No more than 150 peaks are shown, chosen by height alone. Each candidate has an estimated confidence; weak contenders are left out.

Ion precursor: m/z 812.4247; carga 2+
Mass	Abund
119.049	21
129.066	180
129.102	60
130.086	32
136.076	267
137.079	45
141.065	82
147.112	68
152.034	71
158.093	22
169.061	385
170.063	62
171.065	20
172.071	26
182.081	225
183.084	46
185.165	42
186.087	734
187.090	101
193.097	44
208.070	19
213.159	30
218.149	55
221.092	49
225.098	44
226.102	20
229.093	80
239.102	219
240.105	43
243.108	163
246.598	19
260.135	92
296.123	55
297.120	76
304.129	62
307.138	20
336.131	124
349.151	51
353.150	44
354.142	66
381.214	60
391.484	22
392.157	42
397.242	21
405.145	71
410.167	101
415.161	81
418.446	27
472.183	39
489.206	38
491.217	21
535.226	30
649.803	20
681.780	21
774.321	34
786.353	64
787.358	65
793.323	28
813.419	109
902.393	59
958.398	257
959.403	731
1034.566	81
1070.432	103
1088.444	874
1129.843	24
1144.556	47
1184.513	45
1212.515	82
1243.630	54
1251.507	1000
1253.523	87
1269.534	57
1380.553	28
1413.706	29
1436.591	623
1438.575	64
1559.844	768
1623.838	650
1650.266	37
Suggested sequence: VLETM[Oxidation]PTRAEVYAK
Assignment confidence: 90%
Calculated mass: 1622.8338 Da
Precursor error: +0.6 ppm
Matched intensity: 14%
Bond coverage: 6 of 13
Peaks accounted for:
129.102	y(1)-H2O
130.086	y(1)-NH3
136.076	imm(Y)
137.079	imm(Y) isotope
147.112	y(1)
185.165	a(2)
213.159	b(2)
218.149	y(2)
381.214	y(3)
1034.566	y(9)
1144.556	b(10)
1243.630	b(11)
1623.838	prec

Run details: The biological material was derived from Arabidopsis thaliana. Conditions of this sample: material: seedlings; time: 14 days; extract: anti-GFP co-immunoprecipitate. Cleaved with trypsin. What were the spectra measured on? Q Exactive. Fragment peaks have been charge-reduced to 1+ wherever their charge could be determined.